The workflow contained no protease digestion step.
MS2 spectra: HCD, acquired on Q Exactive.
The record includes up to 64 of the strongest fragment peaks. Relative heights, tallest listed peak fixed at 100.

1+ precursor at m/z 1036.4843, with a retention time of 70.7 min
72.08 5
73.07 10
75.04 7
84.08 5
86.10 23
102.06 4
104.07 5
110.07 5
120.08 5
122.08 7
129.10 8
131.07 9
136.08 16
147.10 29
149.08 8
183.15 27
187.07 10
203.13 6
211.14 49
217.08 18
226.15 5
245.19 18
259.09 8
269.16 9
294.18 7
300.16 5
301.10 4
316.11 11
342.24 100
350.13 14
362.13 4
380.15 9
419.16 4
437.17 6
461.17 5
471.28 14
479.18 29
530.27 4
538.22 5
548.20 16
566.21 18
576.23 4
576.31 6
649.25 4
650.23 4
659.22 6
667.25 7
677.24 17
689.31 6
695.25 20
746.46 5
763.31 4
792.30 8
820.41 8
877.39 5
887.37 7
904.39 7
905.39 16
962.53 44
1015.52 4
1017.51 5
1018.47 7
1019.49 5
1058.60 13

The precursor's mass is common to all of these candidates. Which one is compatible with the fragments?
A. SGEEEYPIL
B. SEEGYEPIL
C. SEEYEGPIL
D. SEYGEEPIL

Candidate D.

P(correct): 0.99
Assigned peaks: y3 = 342.24 | internal-PI = 211.14 | internal-EYGE = 479.18 | internal-PI-CO = 183.15 | L/I immonium = 86.10 | b6 = 695.25 | b2 = 217.08 | b5 = 566.21 | y2 = 245.19 | b6-H2O = 677.24 | Y immonium = 136.08 | b5-H2O = 548.20 | b8 = 905.39 | internal-EYG = 350.13 | y4 = 471.28 | internal-GEE = 316.11 | internal-GE = 187.07 | b3 = 380.15 | internal-EE = 259.09 | y7 = 820.41 | b7 = 792.30 | b8-H2O = 887.37 | parent-H2O = 1018.47 | b4 = 437.17 | a5 = 538.22 | a8 = 877.39 | b4-H2O = 419.16 | E immonium = 102.06